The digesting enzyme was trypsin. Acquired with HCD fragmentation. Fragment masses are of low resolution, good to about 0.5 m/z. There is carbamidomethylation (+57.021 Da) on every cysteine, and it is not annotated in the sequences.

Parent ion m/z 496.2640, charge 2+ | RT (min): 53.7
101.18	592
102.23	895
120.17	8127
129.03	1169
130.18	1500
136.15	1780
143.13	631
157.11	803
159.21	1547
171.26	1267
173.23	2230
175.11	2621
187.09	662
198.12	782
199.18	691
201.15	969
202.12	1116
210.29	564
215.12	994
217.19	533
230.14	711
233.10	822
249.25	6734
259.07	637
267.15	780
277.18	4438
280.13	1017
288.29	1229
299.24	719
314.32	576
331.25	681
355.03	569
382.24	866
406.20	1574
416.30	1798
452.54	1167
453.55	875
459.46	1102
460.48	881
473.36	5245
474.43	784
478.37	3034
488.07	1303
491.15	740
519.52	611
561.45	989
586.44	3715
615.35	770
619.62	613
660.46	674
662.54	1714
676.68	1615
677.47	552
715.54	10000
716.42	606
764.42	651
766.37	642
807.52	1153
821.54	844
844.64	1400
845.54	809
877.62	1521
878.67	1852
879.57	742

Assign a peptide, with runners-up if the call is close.
FEELGGAIR
Reliability: 99%

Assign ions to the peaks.
y1-H2O (157.11); y1 (175.11); a2 (249.25); b2-H2O (259.07); b2 (277.18); y2 (288.29); b3 (406.20); y4 (416.30); y5 (473.36); y5 M+1 (474.43); y6 (586.44); b6-H2O (615.35); y7 (715.54); y7 M+1 (716.42); y8 (844.64); y8 M+1 (845.54)

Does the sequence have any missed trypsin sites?
It has none.

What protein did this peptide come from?
Phytoene dehydrogenase (DR_0861, Q9RW08), residues 274 to 282.

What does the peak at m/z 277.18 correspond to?
Peak m/z 277.18 -> b2: the first 2 residues (FE), charge 1+.